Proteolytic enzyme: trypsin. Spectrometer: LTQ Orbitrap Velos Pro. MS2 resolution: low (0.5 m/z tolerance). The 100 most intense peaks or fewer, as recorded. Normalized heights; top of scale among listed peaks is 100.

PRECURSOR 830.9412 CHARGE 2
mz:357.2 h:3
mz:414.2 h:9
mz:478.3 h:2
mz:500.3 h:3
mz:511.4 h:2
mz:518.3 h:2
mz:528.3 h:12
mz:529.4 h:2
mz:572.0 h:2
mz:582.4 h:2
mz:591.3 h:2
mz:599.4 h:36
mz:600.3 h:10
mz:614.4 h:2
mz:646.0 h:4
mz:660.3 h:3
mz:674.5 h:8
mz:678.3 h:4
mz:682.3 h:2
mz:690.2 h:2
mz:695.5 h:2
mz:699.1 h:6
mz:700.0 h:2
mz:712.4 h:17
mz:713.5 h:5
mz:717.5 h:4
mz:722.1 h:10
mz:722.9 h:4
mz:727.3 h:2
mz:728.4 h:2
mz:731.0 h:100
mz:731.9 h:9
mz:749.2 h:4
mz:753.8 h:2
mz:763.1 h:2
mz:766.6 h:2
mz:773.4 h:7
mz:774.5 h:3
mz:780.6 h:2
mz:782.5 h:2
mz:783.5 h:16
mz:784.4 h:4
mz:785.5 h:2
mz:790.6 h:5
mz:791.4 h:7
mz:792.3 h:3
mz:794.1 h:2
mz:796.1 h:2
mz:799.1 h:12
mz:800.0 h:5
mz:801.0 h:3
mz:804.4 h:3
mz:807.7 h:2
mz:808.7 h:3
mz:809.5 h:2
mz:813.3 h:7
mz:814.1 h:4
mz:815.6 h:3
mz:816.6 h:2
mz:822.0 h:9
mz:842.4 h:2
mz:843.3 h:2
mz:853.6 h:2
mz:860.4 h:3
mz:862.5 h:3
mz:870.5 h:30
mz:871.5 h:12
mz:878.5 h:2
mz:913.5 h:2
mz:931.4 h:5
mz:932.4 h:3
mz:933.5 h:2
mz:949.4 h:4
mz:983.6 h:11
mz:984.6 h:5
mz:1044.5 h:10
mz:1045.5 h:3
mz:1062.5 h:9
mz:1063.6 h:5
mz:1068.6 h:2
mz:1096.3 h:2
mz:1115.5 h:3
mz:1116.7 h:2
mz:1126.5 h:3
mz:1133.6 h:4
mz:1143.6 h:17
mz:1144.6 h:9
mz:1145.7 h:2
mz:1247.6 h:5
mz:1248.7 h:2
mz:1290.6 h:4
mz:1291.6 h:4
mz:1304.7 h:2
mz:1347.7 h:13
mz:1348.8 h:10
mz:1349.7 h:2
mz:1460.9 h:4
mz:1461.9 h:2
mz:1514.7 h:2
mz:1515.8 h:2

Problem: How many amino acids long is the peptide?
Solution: 16 residues.

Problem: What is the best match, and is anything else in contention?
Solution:
1. TVLGM[Oxidation]C[Carbamidomethyl]LSAIANGPIK: 99%

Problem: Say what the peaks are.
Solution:
y3 357.2
y4 414.2
b5-H2O 500.3
b5 518.3
y5 528.3
y5 iso1 529.4
y6-NH3 582.4
y6 599.4
y6 iso1 600.3
b6-H2O 660.3
b6 678.3
y7 712.4
y7 iso1 713.5
y14-H2O++ 722.1
y14++ 731.0
b7-H2O 773.4
b7-H2O iso1 774.5
y15++ 780.6
y8 783.5
y8 iso1 784.4
b7 791.4
b7 iso1 792.3
precursor-H2O++ 822.0
b8-H2O 860.4
y9 870.5
y9 iso1 871.5
b9-H2O 931.4
b9-H2O iso1 932.4
b9 949.4
y10 983.6
y10 iso1 984.6
b10-H2O 1044.5
b10-H2O iso1 1045.5
b10 1062.5
b10 iso1 1063.6
b11-H2O 1115.5
b11-H2O iso1 1116.7
y11-NH3 1126.5
b11 1133.6
y11 1143.6
y11 iso1 1144.6
b12 1247.6
b12 iso1 1248.7
y12 1290.6
y12 iso1 1291.6
y13 1347.7
y13 iso1 1348.8
b15 1514.7
b15 iso1 1515.8

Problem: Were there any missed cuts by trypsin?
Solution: None.

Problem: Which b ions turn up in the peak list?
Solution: b5, b6, b7, b9, b10, b11, b12 and b15.